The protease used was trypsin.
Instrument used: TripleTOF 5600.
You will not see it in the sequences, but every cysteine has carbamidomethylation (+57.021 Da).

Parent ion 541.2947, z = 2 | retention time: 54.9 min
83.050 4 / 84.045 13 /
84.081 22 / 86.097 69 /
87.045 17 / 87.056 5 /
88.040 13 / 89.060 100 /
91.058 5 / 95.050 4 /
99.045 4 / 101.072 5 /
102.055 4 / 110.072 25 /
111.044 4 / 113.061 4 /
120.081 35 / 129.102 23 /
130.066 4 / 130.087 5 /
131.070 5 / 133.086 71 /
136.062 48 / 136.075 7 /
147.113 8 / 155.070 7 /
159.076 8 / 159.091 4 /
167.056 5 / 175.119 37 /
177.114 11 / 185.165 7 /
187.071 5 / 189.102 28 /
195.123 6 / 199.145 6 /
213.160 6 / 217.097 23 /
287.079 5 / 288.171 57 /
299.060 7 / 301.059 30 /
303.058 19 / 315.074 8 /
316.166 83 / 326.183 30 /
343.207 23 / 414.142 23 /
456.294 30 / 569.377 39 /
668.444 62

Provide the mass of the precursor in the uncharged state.
M = (m/z − 1.00728) × 2 = 1080.575 Da.

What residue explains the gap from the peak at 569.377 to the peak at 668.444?
Spacing 99.067 -> valine (V), residue mass 99.068.

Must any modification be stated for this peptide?
Yes. To be listed: phosphorylation on S1.

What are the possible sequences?
* S[+79.9663]FVVIIPAR: 99%

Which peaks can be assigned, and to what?
imm L/I	86.097
imm F	120.081
y1	175.119
int VI-CO	185.165
int VV	199.145
int VI	213.160
b2-H3PO4	217.097
a2	287.079
b2	315.074
b3-H3PO4	316.166
y3-NH3	326.183
y3	343.207
b3	414.142
y4	456.294
y5	569.377
y6	668.444

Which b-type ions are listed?
b2 and b3.

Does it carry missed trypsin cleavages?
Zero.

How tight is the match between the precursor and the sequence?
The m/z calculates to 541.2939, so the error is +1.4 ppm.